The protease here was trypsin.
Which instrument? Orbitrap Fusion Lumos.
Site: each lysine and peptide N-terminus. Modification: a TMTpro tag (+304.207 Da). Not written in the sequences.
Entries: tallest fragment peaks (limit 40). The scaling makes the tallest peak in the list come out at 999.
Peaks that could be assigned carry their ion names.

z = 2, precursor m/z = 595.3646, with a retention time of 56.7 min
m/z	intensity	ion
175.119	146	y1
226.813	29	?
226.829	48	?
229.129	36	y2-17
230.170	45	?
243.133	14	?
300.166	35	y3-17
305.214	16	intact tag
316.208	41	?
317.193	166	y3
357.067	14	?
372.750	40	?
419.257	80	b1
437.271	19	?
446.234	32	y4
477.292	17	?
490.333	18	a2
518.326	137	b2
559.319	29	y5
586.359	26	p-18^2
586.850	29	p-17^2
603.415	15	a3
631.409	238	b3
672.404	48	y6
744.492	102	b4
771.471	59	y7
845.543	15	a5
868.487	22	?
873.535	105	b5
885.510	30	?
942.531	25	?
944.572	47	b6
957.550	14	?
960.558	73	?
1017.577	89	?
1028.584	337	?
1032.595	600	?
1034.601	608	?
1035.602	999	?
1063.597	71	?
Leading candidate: NVLIEAAR
Conf.: 0.99
Formula: C46[13C]7H93N13[15N]2O15
Calculated mass: 1188.7151 Da
Mass error: -0.4 ppm
Explained intensity: 31%
Bond coverage: 7 of 7
Residues whose order the peaks leave open: none